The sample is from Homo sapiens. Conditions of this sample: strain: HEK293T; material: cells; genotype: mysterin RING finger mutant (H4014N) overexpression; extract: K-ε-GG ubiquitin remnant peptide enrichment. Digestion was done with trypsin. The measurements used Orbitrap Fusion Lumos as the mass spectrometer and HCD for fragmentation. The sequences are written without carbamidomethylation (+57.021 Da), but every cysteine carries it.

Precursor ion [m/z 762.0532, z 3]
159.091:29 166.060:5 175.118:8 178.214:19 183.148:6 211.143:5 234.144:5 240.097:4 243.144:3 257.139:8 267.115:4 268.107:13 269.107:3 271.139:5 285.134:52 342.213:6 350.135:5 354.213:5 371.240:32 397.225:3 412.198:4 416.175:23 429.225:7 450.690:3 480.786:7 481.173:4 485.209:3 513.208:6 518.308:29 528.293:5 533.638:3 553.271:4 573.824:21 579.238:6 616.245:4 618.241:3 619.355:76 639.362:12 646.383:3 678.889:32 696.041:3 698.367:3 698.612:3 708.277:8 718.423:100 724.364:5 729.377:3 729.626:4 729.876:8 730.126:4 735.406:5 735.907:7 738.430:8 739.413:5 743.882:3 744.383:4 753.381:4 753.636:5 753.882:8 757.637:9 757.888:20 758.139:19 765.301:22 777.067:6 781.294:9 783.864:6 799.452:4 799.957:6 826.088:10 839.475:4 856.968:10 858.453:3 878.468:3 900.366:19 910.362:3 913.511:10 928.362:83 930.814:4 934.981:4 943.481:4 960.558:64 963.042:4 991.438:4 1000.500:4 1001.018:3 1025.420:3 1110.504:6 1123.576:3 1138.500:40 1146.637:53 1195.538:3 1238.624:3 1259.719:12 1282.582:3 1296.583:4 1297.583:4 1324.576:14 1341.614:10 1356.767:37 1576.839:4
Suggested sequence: FHMYEGYPLWK[+114.0429]VTFPVR 99%
Modifications: a diglycine remnant of ubiquitin on K11 | Chemical formula: C111H154N26O25S | Monoisotopic mass: 2283.1299 Da | Share of listed intensity explained: 74% | Bonds covered: 14 of 16 | Protein: Purine nucleoside phosphorylase (PNP, P00491) | Order not shown by the fragments: F1-H2, P15-V16
Marked peaks: 718.423 y6+; 928.362 b7+; 619.355 y5+; 960.558 y7+; 1146.637 y8+; 285.134 b2+; 1138.500 b9+; 1356.767 y10+; 678.889 y10++; 371.240 y3+; 518.308 y4+; 159.091 immonium W; 416.175 b3+; 765.301 b6+; 573.824 y8++; 900.366 a7+; 1324.576 b10+; 1259.719 y9+; 639.362 internal PLWK[+114.0429]; 175.118 y1+; 738.430 internal PLWK[+114.0429]V; 708.277 b5+; 257.139 a2+; 480.786 y7++; 429.225 internal WK[+114.0429]; 1110.504 a9+; 183.148 internal PL-CO; 783.864 b11++; 579.238 b4+; 342.213 internal K[+114.0429]V; 513.208 b8++; 354.213 y3-NH3+; 211.143 internal PL; 528.293 internal WK[+114.0429]V; 350.135 internal YEG; 1297.583 a10+ iso1; 1296.583 a10+; 839.475 internal PLWK[+114.0429]VT; 934.981 y14++; 1000.500 y15++; 481.173 internal MYEG; 910.362 b7-H2O+; 1025.420 b8+; 269.107 internal HM; 397.225 internal PLW